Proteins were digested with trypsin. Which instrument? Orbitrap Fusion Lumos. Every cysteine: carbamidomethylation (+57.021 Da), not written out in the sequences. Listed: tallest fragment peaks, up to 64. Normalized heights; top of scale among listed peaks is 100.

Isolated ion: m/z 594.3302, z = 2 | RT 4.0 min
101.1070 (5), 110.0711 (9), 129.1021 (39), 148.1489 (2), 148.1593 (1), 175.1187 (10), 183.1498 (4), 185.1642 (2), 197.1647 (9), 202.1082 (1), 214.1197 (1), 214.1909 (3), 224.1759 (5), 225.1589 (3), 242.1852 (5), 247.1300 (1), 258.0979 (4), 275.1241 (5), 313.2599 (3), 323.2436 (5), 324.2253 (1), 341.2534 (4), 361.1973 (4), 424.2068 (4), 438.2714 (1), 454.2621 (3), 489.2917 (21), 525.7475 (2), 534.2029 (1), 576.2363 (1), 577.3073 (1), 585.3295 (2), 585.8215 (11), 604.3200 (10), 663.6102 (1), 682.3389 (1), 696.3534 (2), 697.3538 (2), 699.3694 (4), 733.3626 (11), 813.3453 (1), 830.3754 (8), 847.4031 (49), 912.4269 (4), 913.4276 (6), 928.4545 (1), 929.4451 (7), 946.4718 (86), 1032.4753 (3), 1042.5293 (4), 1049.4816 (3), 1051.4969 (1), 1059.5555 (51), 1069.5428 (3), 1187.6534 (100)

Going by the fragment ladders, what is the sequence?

At charge 2+, a precursor m/z of 594.3302 gives a neutral mass of 1186.646 Da.

y series, read from the C-terminus, beginning at water plus a proton (19.018):
y1 175.1187: +156.1009 = R
y2 361.1973: +186.0786 = W
y3 489.2917: +128.0944 = K
y4 604.3200: +115.0283 = D
y5 733.3626: +129.0426 = E
y6 847.4031: +114.0405 = N
y7 946.4718: +99.0687 = V
y8 1059.5555: +113.0837 = L/I
Subtract the last y ion from the whole peptide (MH+): 128.10 = K

From a start of one proton (1.007), the b ions read from the N-terminal end:
b2 242.1852: +241.1779 = a gap that fits K + L/I (order open)
b3 341.2534: +99.0682 = V
b(n) 699.3694: +358.1160 = an unread stretch
End of the b ladder to MH+ - H2O: 470.27 = an unread stretch

Match: KLVNEDKWR, calculated mass 1186.646 Da. The mass differences alone cannot distinguish L from I.

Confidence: very strong
Identified fragments: a1+ (101.1070) | y1+ (175.1187) | int VN (214.1197) | a2+ (214.1909) | b2-H2O+ (224.1759) | b2-NH3+ (225.1589) | b2+ (242.1852) | a3+ (313.2599) | b3-H2O+ (323.2436) | b3-NH3+ (324.2253) | b3+ (341.2534) | y2+ (361.1973) | y6++ (424.2068) | b4-NH3+ (438.2714) | y3+ (489.2917) | precursor-H2O++ (585.3295) | precursor-NH3++ (585.8215) | y4+ (604.3200) | b6-NH3+ (682.3389) | b6+ (699.3694) | y5+ (733.3626) | y6-NH3+ (830.3754) | y6+ (847.4031) | y7-H2O+ (928.4545) | y7-NH3+ (929.4451) | y7+ (946.4718) | y8-NH3+ (1042.5293) | y8+ (1059.5555) | precursor+ (1187.6534)